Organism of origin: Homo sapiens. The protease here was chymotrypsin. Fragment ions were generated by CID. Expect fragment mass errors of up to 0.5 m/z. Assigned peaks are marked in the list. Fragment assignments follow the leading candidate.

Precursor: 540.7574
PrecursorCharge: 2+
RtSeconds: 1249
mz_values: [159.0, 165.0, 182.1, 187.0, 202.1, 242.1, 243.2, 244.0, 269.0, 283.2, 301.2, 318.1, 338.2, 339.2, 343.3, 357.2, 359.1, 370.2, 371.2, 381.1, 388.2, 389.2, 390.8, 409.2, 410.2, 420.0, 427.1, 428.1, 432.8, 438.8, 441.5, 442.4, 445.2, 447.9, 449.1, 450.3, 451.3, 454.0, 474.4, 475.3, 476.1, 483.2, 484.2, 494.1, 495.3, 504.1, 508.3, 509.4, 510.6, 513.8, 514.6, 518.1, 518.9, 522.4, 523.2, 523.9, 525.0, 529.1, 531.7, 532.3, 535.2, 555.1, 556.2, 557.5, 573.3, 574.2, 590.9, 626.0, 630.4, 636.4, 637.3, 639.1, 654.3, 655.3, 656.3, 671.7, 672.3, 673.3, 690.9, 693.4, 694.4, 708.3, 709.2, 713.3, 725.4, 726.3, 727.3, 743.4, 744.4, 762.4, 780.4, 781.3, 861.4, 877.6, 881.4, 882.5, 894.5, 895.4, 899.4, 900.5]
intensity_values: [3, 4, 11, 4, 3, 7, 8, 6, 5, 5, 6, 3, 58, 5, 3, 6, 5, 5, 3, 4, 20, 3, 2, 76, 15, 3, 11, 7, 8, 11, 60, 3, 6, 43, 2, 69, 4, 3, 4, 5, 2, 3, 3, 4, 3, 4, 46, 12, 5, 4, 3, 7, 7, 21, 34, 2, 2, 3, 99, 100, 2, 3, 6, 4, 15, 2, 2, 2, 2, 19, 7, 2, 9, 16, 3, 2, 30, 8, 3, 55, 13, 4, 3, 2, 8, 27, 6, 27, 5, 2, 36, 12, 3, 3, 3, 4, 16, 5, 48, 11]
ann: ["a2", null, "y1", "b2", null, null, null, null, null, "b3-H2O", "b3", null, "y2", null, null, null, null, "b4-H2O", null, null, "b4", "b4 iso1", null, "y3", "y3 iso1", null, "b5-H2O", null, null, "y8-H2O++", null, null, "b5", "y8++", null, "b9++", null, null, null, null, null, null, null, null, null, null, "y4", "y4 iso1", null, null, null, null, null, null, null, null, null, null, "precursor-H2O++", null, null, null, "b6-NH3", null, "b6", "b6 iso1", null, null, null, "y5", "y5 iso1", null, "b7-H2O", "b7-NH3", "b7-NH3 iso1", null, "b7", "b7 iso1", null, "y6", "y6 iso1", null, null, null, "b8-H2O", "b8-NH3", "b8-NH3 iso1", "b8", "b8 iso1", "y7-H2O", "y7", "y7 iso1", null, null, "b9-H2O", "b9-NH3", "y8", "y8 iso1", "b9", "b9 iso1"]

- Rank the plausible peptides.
  DANSGQVARY
Confidence in the match: 99%